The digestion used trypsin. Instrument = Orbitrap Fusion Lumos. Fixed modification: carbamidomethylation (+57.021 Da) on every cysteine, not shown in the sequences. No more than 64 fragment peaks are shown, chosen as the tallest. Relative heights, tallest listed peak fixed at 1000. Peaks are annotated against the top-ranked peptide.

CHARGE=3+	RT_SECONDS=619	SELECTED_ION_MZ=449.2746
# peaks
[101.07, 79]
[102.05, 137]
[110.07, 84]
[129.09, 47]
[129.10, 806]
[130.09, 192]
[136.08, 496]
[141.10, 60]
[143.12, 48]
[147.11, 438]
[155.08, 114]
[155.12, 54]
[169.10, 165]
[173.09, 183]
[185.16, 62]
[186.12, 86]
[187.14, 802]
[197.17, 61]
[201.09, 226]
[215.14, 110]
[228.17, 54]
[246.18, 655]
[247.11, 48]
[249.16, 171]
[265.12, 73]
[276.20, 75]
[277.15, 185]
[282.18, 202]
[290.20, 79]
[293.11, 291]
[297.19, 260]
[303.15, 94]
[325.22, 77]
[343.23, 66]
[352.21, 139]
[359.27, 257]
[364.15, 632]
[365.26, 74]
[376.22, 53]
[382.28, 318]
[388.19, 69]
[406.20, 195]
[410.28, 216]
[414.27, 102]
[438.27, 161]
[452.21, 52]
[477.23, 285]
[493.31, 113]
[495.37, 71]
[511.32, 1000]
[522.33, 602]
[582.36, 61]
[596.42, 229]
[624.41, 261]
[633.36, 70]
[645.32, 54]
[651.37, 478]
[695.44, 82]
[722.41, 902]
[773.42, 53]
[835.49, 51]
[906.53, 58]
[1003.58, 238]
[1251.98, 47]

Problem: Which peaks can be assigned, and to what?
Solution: 102.05 E immonium, 129.10 y1-H2O, 130.09 y1-NH3, 136.08 Y immonium, 141.10 int(PA-CO), 147.11 y1, 169.10 int(PA), 173.09 int(AE-CO), 187.14 a2, 201.09 int(AE), 215.14 b2, 228.17 y2-H2O, 246.18 y2, 249.16 int(YI-CO), 265.12 int(EY-CO), 277.15 int(YI), 282.18 int(PAI), 293.11 int(EY), 297.19 int(KPA), 325.22 b3-H2O, 343.23 b3, 359.27 y3, 364.15 int(AEY), 376.22 int(YIV), 388.19 int(EYI-H2O), 406.20 int(EYI), 410.28 int(LKPA), 477.23 int(IAEY), 493.31 b5-H2O, 511.32 b5, 522.33 y4, 596.42 a6, 624.41 b6, 633.36 y5-H2O, 645.32 int(PAIAEY), 651.37 y5, 695.44 b7, 722.41 y6, 835.49 y7, 906.53 y8, 1003.58 y9

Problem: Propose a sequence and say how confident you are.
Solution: TLKPAIAEYIVK
Probability: 99%
Also possible: none in contention

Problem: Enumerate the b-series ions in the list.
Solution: b2, b3, b5, b6 and b7.

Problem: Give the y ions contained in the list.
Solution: y1, y2, y3, y4, y5, y6, y7, y8 and y9.